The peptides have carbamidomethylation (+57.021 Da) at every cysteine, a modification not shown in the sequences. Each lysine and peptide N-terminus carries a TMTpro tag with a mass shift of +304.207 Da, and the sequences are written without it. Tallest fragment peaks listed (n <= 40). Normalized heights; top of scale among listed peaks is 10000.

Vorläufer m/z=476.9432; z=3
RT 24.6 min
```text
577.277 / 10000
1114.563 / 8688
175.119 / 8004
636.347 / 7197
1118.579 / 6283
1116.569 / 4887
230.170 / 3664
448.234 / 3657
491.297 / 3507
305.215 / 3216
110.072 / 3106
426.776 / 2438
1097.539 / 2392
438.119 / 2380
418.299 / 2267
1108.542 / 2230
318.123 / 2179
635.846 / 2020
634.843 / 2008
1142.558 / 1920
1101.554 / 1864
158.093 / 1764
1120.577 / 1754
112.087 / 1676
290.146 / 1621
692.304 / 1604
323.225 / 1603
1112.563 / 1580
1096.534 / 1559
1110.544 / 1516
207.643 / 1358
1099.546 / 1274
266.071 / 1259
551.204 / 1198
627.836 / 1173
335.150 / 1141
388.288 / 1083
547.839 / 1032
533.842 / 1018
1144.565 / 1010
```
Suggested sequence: unassigned

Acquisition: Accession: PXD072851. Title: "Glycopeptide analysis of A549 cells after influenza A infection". Cells lysed in strong lysis buffer, trypsin digestion, TMT labelling, glycopeptide enrichment with phenylboronic acid beads (glyco proteome), off-line pre-fractionation, nano-LC-MS/MS on Orbitrap (Q Exactive Plus / Exploris 480). The sample: organism: Homo sapiens; influenza A virus; strain: A549; material: cells; fraction: F14. Digestion enzyme: trypsin. Fragmentation = HCD.